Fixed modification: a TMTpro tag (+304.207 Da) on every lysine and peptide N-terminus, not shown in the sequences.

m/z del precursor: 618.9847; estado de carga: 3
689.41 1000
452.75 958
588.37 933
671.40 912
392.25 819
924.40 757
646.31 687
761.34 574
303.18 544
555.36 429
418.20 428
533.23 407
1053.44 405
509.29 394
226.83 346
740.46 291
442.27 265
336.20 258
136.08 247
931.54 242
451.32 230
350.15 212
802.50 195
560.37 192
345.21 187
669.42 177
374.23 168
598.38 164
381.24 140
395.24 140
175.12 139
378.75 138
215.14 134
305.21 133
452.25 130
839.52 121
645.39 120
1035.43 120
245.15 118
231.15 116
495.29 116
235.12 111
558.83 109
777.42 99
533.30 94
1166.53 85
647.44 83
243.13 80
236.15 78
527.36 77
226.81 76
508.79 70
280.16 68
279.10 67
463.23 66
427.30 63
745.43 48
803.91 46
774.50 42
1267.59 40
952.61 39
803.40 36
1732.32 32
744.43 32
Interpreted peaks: 136.08 -> Y immonium | 175.12 -> y1 | 215.14 -> internal TL | 243.13 -> internal LE | 279.10 -> internal YD | 303.18 -> y3 | 305.21 -> cleaved tag | 392.25 -> b1 | 418.20 -> y4 | 533.23 -> y5 | 560.37 -> a3 | 588.37 -> b3 | 646.31 -> y6 | 671.40 -> b4-H2O | 689.41 -> b4 | 761.34 -> y7 | 774.50 -> a5 | 802.50 -> b5 | 924.40 -> y8 | 931.54 -> b6 | 1035.43 -> y9-H2O | 1053.44 -> y9 | 1166.53 -> y10
Sequence: SPVTLEYDLDDAGR
Probability correct: 99%
Monoisotopic mass: 1853.9332 Da
Mass error: -0.5 ppm
Intensity explained: 58%
Neutral mass: 1853.932 Da
Probable co-eluting peptide: HLPHDLVAAFK (3+), giving 451.32 -> y1 | 555.36 -> b2 | 598.38 -> y2 | 669.42 -> y3 | 740.46 -> y4 | 839.52 -> y5 | 952.61 -> y6

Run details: Cleaved with trypsin. The mass spectrometer used for acquisition was Orbitrap Fusion Lumos.